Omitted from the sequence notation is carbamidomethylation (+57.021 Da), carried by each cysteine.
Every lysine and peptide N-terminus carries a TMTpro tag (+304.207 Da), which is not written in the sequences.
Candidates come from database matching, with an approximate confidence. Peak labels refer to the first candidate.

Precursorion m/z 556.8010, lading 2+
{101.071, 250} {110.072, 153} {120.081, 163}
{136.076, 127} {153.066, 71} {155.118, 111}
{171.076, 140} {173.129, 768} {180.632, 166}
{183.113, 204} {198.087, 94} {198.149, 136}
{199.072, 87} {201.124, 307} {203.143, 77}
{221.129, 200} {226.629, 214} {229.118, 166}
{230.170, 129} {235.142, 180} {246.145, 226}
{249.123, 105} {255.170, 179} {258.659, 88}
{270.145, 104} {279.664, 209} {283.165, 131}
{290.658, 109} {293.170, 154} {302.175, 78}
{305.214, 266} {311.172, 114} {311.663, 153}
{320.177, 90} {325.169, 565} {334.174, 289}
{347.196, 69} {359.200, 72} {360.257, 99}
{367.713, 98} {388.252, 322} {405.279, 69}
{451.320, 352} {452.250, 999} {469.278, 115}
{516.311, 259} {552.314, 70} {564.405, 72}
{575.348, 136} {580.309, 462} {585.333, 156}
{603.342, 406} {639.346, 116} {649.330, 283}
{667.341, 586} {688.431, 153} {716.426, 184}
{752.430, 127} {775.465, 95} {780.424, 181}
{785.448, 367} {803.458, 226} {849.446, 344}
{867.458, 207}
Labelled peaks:
246.145 y(2)+ +LN
452.250 b(1)+ +M[+15.9949]
580.309 b(2)+ +Q
667.341 b(3)+ +S
780.424 b(4)+ +L
867.458 b(5)+ +S
229.118 y(2)-NH3+
516.311 b(2)-CH4SO+
603.342 b(3)-CH4SO+
649.330 b(3)-H2O+
716.426 b(4)-CH4SO+
803.458 b(5)-CH4SO+
849.446 b(5)-H2O+
552.314 a(2)+
639.346 a(3)+
752.430 a(4)+
101.071 immonium Q
305.214 tag ion
Best hit: M[+15.9949]QSLSLN - secure
Intensity explained: 41% | Backbone bonds with an ion: 5 of 6 | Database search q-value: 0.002 | Measured neutral mass: 1111.587 Da | Specificity: one end was not made by the enzyme | Residues whose order the peaks leave open: L6-N7

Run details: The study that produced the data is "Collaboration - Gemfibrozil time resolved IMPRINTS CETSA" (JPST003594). Sample: Homo sapiens. Sample conditions: strain: PC3; fraction: 7. enzyme=trypsin. The mass spectrometer used was Q Exactive, with HCD as the fragmentation method.